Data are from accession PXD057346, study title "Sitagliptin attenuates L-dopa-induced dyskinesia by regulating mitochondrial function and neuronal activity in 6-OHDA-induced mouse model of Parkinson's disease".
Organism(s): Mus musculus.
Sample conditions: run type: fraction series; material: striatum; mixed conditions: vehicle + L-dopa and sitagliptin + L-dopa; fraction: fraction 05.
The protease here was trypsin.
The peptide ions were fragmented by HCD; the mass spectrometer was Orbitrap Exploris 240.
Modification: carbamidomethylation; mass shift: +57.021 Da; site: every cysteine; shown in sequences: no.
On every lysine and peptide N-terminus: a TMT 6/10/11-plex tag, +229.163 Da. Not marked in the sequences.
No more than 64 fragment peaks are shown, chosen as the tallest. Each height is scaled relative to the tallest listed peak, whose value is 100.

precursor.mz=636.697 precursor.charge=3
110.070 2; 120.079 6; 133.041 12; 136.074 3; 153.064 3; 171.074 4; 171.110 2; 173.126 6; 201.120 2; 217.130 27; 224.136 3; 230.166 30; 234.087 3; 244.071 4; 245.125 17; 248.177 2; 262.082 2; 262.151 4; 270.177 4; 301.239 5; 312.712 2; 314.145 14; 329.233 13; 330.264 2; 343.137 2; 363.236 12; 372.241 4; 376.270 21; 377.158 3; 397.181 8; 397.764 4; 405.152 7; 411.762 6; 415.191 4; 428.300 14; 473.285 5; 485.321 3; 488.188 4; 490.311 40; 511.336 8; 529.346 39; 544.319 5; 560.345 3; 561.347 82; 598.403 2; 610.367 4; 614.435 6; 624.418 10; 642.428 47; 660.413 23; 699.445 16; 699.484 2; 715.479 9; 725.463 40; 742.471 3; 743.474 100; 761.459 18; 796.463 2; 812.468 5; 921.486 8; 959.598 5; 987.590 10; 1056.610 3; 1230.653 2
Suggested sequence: VVTLTPFCTVANK
Reliability: confident, 99%
Modified residues: only the fixed ones
Elemental formula: C81[13C]8H148N18[15N]2O23S
Protein match: Intermembrane lipid transfer protein VPS13C (Vps13c, Q8BX70)
Fragment matches:
mz,ion
120.079,imm. F
133.041,imm. C(cam)
171.110,int. VA
173.126,int. VT-CO
201.120,int. VT
217.130,int. PF-CO
230.166,whole tag
234.087,int. CT-CO
244.071,int. CT-H2O
245.125,int. PF
262.082,int. CT
301.239,a(1)
329.233,b(1)
376.270,y(1)
405.152,int. PFC
428.300,b(2)
473.285,y(2)-NH3
490.311,y(2)
511.336,b(3)-H2O
529.346,b(3)
544.319,y(3)-NH3
561.347,y(3)
614.435,a(4)
624.418,b(4)-H2O
642.428,b(4)
660.413,y(4)
715.479,a(5)
725.463,b(5)-H2O
743.474,b(5)
761.459,y(5)
921.486,y(6)
959.598,a(7)
987.590,b(7)
1230.653,b(9)-H2O